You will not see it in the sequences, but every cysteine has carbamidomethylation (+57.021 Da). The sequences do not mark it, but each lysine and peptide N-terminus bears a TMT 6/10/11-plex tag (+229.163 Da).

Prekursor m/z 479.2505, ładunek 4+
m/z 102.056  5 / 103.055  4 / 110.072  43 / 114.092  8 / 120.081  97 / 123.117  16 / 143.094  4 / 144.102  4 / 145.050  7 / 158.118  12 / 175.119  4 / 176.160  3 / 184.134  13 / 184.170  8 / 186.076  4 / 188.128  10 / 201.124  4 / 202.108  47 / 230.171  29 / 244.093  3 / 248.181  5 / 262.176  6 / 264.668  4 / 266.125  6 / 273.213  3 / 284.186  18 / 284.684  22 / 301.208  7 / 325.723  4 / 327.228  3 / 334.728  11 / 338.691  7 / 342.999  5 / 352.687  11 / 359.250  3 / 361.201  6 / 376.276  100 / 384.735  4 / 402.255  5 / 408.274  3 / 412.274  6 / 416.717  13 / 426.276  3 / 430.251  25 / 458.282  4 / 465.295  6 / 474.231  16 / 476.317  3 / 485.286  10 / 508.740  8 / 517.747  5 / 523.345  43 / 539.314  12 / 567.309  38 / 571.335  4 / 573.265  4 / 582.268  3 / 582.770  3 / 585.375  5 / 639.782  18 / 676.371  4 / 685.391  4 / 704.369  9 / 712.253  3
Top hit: AEHHQDSEDLFK
Match confidence: near certain
PTMs: only the fixed ones
Mass error: +2.3 ppm
Intensity explained: 64%
Cleavages seen: 11 of 11
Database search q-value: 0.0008
Precursor neutral mass: 1912.973 Da
Residues the ladder does not order: none
Peak identities: 376.28 y_1; 523.35 y_2; 262.18 y_2++; 301.21 b_1; 430.25 b_2; 567.31 b_3; 704.37 b_4; 352.69 b_4++; 416.72 b_5++; 474.23 b_6++; 517.75 b_7++; 582.27 b_8++; 639.78 b_9++; 359.25 y_1-NH3; 508.74 b_7-H2O++; 573.27 b_8-H2O++; 273.21 a_1; 402.26 a_2; 539.31 a_3; 676.37 a_4; 244.09 internal-QD; 266.13 internal-HQ; 102.06 imm(E); 110.07 imm(H); 120.08 imm(F); 230.17 intact tag; 582.77 b_8++ isotope

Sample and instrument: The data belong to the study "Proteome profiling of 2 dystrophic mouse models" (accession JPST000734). The analysed material came from Mus musculus. Sample details: strain: C57BL/6 background; material: tibialis anterior muscle; health: mixed: healthy and Duchenne muscular dystrophy models; time: 16 weeks of age; multiplexed genotypes: wild type, mdx, mdx52 (3 mice each); fraction: IEF fraction 61. Cleaved with trypsin. Acquisition details: instrument Q Exactive, fragmentation HCD.